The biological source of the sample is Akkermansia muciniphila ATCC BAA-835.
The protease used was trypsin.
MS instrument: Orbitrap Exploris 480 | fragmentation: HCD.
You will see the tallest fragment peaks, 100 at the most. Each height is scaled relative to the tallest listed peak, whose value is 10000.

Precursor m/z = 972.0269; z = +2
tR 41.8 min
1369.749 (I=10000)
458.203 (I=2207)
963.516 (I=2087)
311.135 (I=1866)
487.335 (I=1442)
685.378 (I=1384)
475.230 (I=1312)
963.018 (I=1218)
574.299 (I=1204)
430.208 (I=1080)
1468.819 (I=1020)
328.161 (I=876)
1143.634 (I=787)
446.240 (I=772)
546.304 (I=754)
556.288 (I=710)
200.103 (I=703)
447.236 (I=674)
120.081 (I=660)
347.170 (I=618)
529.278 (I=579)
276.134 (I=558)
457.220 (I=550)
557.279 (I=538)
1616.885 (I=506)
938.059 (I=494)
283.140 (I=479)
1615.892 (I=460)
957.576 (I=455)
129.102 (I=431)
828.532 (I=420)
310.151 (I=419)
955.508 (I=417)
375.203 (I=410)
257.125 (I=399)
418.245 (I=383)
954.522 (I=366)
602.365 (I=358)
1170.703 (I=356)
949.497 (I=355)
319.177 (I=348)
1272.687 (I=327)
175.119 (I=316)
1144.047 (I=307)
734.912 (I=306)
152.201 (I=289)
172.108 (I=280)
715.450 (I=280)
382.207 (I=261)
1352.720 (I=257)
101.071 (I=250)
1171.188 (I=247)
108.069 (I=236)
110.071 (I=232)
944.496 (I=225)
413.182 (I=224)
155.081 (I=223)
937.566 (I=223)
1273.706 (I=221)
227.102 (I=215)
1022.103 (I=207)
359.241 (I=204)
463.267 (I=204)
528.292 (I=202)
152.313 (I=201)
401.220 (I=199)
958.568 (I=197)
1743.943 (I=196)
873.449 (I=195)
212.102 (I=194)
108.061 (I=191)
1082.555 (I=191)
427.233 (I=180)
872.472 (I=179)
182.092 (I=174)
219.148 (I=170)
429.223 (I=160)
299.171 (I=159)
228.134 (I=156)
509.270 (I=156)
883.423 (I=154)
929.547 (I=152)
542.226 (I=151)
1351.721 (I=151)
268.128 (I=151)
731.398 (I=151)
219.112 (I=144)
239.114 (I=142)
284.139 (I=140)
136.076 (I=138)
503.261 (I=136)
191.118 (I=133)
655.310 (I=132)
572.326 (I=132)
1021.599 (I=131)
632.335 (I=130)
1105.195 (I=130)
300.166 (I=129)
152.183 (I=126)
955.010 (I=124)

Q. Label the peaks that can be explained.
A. a1 at 101.071, imm(F) at 120.081, a2 at 172.108, y1 at 175.119, b2-H2O at 182.092, internal-AF-CO at 191.118, b2 at 200.103, internal-AF at 219.112, internal-PE at 227.102, b3-H2O at 239.114, b3 at 257.125, internal-GAF at 276.134, a4 at 300.166, b4-H2O at 310.151, b4-NH3 at 311.135, b4 at 328.161, internal-AGAF at 347.170, y3 at 359.241, internal-GAFV at 375.203, internal-PEW at 413.182, a5 at 447.236, b5-H2O at 457.220, b5-NH3 at 458.203, b5 at 475.230, y4 at 487.335, internal-PEWE at 542.226, a6 at 546.304, b6-H2O at 556.288, b6-NH3 at 557.279, y9++ at 572.326, b6 at 574.299, y5 at 602.365, internal-PEWEL at 655.310, y11++ at 685.378, y6 at 715.450, y12++ at 734.912, y7 at 828.532, y15++ at 872.472, y8 at 957.576, p-H2O++ at 963.018, p-NH3++ at 963.516, y10 at 1272.687, y11-NH3 at 1352.720, y11 at 1369.749, y12 at 1468.819, y13 at 1615.892, y13 isotope at 1616.885, y15 at 1743.943

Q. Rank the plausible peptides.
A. QAGAFVPEWELLDKAIR
Estimated confidence: 0.99